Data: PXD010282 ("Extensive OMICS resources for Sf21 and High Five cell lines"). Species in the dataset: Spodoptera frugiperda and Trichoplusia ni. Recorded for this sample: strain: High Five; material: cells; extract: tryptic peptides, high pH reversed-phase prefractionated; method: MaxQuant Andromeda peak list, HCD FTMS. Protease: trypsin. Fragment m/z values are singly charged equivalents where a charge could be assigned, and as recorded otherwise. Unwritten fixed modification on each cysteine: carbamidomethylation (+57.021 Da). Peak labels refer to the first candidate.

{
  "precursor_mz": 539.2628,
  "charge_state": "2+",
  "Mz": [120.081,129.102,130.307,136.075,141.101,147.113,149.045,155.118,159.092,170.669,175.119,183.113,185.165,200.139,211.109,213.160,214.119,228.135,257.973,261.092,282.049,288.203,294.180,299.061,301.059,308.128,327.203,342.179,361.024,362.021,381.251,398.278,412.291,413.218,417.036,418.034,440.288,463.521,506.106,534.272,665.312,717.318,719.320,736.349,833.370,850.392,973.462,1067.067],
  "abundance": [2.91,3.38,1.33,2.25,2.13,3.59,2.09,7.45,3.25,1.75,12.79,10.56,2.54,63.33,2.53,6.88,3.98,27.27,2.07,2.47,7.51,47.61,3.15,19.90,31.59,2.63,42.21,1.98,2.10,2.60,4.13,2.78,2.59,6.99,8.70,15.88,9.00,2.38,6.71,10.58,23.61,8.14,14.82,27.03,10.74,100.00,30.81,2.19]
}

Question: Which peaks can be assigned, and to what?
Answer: 175.12 = y1, 288.20 = y2, 534.27 = y4, 665.31 = y5, 736.35 = y6, 850.39 = y7, 228.14 = b2, 342.18 = b3, 413.22 = b4, 719.32 = y6-17, 833.37 = y7-17, 211.11 = b2-17, 200.14 = a2

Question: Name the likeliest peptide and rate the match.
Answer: NLNAMMDIR - near certain, 99%

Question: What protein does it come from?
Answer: RNA methyltransferase (LOC113501483, A0A7E5WCT1, Trichoplusia ni), residues 354 to 362.

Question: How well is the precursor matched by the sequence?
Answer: The error is +0.3 ppm relative to the theoretical m/z of 539.2626.

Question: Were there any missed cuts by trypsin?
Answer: No missed cleavages.